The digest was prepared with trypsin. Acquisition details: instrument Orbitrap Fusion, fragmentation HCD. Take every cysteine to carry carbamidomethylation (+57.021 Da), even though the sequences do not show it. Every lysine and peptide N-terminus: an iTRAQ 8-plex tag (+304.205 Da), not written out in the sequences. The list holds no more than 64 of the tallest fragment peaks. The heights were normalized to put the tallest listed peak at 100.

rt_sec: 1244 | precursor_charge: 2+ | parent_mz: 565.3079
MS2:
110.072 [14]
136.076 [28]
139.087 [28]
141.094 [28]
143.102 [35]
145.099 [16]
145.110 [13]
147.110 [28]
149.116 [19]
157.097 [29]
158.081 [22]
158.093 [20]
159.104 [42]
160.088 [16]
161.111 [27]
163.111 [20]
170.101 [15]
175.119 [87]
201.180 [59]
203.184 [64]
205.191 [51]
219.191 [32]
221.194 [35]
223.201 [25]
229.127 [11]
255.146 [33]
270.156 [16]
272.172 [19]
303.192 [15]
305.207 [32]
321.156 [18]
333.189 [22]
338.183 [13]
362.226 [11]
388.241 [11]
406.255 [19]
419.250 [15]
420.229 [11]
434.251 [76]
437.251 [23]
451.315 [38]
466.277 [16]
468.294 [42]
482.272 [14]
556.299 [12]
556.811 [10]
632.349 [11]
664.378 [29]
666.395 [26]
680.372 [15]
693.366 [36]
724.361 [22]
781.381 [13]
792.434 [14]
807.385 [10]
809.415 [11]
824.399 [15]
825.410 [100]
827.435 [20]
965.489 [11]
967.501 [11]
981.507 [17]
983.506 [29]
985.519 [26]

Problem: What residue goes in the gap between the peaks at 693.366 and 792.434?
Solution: It works out to 99.068, which fits valine (V) (residue mass 99.068).

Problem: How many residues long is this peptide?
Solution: 7 amino acid residues.

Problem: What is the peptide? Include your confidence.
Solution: TGTEVYR (prob. 85%)

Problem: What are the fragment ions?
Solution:
175.12	y1
338.18	y2
437.25	y3
724.36	y6
406.26	b1
693.37	b4
792.43	b5
158.09	y1-NH3
321.16	y2-NH3
420.23	y3-NH3
556.30	parent-H2O^2
136.08	immonium Y

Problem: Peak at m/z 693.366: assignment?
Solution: m/z 693.366 is identified as b4, representing the first 4 residues (TGTE), charge 1+.

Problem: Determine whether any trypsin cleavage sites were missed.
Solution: No site was missed.

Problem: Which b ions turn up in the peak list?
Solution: b1, b4 and b5.